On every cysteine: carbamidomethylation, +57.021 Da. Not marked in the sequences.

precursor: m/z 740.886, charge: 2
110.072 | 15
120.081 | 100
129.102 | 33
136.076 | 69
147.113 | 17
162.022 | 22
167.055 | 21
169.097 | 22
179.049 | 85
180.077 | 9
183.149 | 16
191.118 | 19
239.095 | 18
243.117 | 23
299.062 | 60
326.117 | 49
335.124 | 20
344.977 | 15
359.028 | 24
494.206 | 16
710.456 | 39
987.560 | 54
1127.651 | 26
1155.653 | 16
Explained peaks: 179.049 -> y1, 326.117 -> y2, 494.206 -> y4, 710.456 -> b6, 987.560 -> b8, 1155.653 -> b10, 1127.651 -> a10, 169.097 -> internal PA, 120.081 -> immonium F, 136.076 -> immonium Y
Proposed peptide: VRVELLYNPAFC, fairly confident
Mods: only the fixed ones | Matched intensity: 60% | Cleavages seen: 4 of 11 | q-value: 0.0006 | Order not fixed by the main ion series: V1-L6, Y7-N8, P9-A10

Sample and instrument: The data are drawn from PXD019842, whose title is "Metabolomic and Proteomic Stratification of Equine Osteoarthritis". Organism of origin: Equus caballus. Synovial fluid from horses with varying osteoarthritis severity was analysed by label-free proteomics, both native and after ProteoMiner depletion. The study aims to find protein markers that stratify osteoarthritis severity. Recorded for this sample: material: synovial fluid; extract: ProteoMiner depleted. Peptides were produced with trypsin as the protease. The instrument used was Q Exactive.